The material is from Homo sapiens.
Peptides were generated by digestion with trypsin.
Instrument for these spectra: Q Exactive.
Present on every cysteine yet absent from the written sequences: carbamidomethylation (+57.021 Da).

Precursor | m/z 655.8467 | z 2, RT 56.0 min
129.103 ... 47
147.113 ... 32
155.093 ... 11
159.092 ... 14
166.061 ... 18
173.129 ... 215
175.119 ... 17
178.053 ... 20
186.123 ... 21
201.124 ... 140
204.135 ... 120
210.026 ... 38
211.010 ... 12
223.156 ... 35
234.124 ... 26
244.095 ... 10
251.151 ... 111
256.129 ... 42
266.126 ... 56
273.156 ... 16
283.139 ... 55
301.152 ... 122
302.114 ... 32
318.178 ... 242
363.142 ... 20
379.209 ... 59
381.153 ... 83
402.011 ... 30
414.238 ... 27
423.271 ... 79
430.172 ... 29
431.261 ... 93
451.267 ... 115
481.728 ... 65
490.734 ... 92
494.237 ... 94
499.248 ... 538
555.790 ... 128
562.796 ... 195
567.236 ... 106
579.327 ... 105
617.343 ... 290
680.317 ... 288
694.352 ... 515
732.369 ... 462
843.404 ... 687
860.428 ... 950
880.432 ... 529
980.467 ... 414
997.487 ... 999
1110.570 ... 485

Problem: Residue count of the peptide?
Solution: It contains 11 residues.

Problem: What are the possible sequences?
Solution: {"TVLHQDWLNGK": 0.99}

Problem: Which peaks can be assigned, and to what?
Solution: y1-18 (129.103), y1 (147.113), imm W (159.092), a2 (173.129), y2-18 (186.123), b2 (201.124), y2 (204.135), int. LH-28 (223.156), int. QD (244.095), int. LH (251.151), int. HQ (266.126), y3-17 (301.152), int. DW (302.114), y3 (318.178), int. LHQ (379.209), int. HQD (381.153), y4-17 (414.238), a4 (423.271), int. QDW (430.172), y4 (431.261), b4 (451.267), y8-17(2+) (490.734), int. LHQD (494.237), y8(2+) (499.248), y9(2+) (555.790), int. HQDW (567.236), b5 (579.327), y5 (617.343), b6 (694.352), y6 (732.369), y7-17 (843.404), y7 (860.428), b7 (880.432), y8-17 (980.467), y8 (997.487), y9 (1110.570)

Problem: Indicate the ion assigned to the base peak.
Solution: The signal at m/z 997.487 is annotated y8: the last 8 residues (HQDWLNGK), charge 1+.

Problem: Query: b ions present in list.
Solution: b2, b4, b5, b6 and b7.

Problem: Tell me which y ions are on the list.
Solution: y1, y2, y3, y4, y5, y6, y7, y8 and y9.